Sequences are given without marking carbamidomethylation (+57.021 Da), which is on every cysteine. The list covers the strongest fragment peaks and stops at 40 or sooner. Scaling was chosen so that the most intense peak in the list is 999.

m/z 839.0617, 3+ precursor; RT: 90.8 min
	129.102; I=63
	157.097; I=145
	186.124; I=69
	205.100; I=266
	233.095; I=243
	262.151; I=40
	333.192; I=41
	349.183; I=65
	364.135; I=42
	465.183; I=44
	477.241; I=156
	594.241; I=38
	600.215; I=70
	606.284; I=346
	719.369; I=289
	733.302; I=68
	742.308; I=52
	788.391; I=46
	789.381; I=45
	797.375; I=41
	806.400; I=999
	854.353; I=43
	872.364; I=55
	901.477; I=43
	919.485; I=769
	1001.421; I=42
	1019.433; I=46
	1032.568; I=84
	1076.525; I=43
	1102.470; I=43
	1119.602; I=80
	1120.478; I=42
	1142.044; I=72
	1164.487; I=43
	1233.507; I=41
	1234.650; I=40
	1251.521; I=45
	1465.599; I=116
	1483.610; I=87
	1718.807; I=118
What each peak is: y2 = 262.15 | y3 = 349.18 | y4 = 477.24 | y5 = 606.28 | y6 = 719.37 | y7 = 806.40 | y8 = 919.49 | y9 = 1032.57 | y10 = 1119.60 | y15 = 1718.81 | y19 2+ = 1076.53 | y20 2+ = 1142.04 | b2 = 233.10 | b3 = 364.14 | b4 = 465.18 | b7 = 797.38 | b13 = 1483.61 | b13 2+ = 742.31 | y7-H2O = 788.39 | y7-NH3 = 789.38 | y8-H2O = 901.48 | b5-H2O = 594.24 | b13-H2O = 1465.60 | b13-H2O 2+ = 733.30 | a2 = 205.10 | GK internal = 186.12 | FGK internal = 333.19 | PEEED internal = 600.22
Possible sequences: {"TMMTFGKPEEEDSILSLEQSSR": "99%"}
Modified residues: none
Formula: C105H171N27O40S2
Calculated mass: 2514.1618 Da
Mass error: +0.6 ppm
Backbone bonds with an ion: 13 of 21
Protein: Condensin complex subunit 1 (YCS4, Q06156)
Residues: 818-839
Species: Saccharomyces cerevisiae
Precursor neutral mass: 2514.163 Da
Order taken from the database: T1-M2, F5-K7, P8-D12, S21-R22

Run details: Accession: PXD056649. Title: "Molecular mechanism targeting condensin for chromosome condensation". Organism(s): Saccharomyces cerevisiae. Purified proteins crosslinked with BS3 (or EDC/NHS), resolved by SDS-PAGE, bands reduced, alkylated, digested with GluC plus trypsin or trypsin only; EASY-Spray 50 cm C18 nanoLC, Orbitrap Fusion Lumos, high/high MS and MS2 in Orbitrap. Peptides were generated by digestion with trypsin. Which instrument? Orbitrap Fusion Lumos.